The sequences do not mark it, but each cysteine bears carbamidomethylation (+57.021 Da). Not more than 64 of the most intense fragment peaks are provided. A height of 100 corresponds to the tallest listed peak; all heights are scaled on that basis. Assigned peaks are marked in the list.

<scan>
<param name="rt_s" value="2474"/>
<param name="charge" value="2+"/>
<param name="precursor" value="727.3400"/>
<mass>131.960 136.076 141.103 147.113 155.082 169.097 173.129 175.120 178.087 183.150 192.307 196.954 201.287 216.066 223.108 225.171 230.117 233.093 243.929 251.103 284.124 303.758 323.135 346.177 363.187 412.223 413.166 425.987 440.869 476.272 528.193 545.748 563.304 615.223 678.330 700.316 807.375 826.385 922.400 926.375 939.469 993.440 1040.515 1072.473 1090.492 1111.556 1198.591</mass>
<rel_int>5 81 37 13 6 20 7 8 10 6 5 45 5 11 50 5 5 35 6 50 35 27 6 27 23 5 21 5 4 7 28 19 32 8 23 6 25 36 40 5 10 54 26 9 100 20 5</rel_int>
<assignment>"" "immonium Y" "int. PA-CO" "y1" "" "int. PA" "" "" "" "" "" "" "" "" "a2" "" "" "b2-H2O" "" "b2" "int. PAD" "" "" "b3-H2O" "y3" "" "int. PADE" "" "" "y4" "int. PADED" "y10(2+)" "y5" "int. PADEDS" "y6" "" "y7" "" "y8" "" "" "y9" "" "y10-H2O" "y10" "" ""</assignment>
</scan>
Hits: {"YSLPADEDSLSEK": "99%"}
Molecular formula: C62H96N14O26 | Bonds covered: 10 of 12 | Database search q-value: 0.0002 | Organism: Equus caballus | Measured neutral mass: 1452.665 Da | Stretches of unproven order: Y1-S2, S11-E12

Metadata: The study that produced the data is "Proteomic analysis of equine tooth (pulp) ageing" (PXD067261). Sample: Equus caballus. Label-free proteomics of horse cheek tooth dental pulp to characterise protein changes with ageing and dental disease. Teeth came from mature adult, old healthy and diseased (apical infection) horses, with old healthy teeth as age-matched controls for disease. The sample was digested using trypsin. Analysis was carried out on Q Exactive HF.